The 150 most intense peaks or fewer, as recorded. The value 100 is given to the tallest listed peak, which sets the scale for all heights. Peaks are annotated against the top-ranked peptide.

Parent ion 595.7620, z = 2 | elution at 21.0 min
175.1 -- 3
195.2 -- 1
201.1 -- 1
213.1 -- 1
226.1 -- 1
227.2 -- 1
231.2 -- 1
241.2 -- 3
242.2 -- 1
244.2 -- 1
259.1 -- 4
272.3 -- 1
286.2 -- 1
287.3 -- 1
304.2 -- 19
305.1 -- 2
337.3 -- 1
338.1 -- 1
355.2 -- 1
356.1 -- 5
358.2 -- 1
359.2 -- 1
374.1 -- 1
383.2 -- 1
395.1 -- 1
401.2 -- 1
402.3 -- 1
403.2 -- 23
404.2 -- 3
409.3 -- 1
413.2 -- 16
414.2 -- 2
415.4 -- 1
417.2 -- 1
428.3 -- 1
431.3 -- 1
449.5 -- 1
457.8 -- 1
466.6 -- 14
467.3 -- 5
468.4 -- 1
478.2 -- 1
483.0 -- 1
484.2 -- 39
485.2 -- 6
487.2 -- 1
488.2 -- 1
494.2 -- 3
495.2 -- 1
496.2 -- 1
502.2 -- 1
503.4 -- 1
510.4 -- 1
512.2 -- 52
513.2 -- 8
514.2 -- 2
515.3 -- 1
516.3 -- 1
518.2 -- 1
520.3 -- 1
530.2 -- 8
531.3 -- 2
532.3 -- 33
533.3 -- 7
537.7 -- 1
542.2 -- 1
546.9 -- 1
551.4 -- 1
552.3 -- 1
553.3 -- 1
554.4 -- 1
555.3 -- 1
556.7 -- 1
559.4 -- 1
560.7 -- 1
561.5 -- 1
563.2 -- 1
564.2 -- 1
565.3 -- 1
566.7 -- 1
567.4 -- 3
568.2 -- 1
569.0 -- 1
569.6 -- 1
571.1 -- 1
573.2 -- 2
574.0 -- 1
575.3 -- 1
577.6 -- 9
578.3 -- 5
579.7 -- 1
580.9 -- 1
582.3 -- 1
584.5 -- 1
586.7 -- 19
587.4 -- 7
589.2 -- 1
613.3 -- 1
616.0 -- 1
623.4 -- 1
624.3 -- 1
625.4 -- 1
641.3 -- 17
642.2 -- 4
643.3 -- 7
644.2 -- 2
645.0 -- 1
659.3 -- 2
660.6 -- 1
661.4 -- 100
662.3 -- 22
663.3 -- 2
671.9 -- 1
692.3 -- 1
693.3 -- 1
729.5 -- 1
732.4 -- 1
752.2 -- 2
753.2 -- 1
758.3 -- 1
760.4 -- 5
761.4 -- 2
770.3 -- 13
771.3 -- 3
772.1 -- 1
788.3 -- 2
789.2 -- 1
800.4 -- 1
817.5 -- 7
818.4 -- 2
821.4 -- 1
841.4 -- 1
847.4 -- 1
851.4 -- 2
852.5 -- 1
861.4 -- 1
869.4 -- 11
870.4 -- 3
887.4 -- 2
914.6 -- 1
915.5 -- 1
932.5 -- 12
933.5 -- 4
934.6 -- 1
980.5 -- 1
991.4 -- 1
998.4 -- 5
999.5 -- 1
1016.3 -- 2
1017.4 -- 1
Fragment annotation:
661.4  y(5)
512.2  b(5)-H2O
532.3  y(4)
403.2  y(3)
662.3  y(5) iso1
586.7  prec-H2O²⁺
304.2  y(2)
641.3  b(6)-H2O
413.2  b(4)-H2O
466.6  y(8)²⁺
770.3  b(7)-H2O
932.5  y(8)
869.4  b(8)-H2O
530.2  b(5)
513.2  b(5)-H2O iso1
817.5  y(7)
643.3  y(5)-H2O
533.3  y(4) iso1
760.4  y(6)
998.4  b(9)-H2O
356.1  b(3)-H2O
933.5  y(8) iso1
259.1  b(2)
642.2  b(6)-H2O iso1
771.3  b(7)-H2O iso1
404.2  y(3) iso1
175.1  y(1)
241.2  b(2)-H2O
818.4  y(7) iso1
659.3  b(6)
414.2  b(4)-H2O iso1
644.2  y(5)-H2O iso1
761.4  y(6) iso1
999.5  b(9)-H2O iso1
Assignment: EEDGVEEVER - confident
Molecular formula: C47H75N13O23
Explained intensity: 73%
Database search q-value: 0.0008
Measured neutral mass: 1189.509 Da
Residues whose order the peaks leave open: none

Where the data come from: Precursors were fragmented using CID; instrument: Orbitrap Fusion ETD. Fragment masses are of low resolution, good to about 0.5 m/z. The sample consists of synthetic peptides.